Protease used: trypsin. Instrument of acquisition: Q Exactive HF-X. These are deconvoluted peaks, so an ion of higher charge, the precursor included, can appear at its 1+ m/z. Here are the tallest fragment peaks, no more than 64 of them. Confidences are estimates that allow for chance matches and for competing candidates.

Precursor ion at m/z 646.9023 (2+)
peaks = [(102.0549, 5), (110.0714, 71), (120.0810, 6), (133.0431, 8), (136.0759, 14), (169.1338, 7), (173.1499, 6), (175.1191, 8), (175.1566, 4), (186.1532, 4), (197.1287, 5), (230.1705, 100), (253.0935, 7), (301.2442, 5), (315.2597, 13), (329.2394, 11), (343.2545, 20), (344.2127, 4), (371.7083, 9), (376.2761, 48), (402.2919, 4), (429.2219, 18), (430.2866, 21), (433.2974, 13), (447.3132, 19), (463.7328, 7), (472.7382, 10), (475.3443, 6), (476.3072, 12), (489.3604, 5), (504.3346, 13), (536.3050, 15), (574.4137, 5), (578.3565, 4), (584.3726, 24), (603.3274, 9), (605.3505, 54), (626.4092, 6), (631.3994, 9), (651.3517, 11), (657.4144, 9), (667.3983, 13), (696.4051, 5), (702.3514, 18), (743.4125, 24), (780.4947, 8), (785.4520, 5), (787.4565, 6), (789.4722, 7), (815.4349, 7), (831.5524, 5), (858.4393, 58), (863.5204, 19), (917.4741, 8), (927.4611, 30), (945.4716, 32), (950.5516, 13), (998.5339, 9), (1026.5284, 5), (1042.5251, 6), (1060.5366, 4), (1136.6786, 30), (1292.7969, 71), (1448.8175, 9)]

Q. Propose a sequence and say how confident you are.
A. (+229.16)-LSPVYAGK(+229.16)
Assignment confidence: firm

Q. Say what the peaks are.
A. 376.28 -> y1, 433.30 -> y2, 504.33 -> y3, 667.40 -> y4, 863.52 -> y6, 950.55 -> y7, 343.25 -> b1, 430.29 -> b2, 626.41 -> b4, 789.47 -> b5, 315.26 -> a1, 402.29 -> a2, 1292.80 -> precursor, 136.08 -> imm Y, 230.17 -> whole tag

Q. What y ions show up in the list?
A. y1, y2, y3, y4, y6 and y7.

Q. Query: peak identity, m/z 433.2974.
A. The ion y2 accounts for m/z 433.2974: the last 2 residues (GK), charge 1+.

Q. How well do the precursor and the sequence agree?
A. By calculation the m/z is 646.9026, which means an error of -0.4 ppm.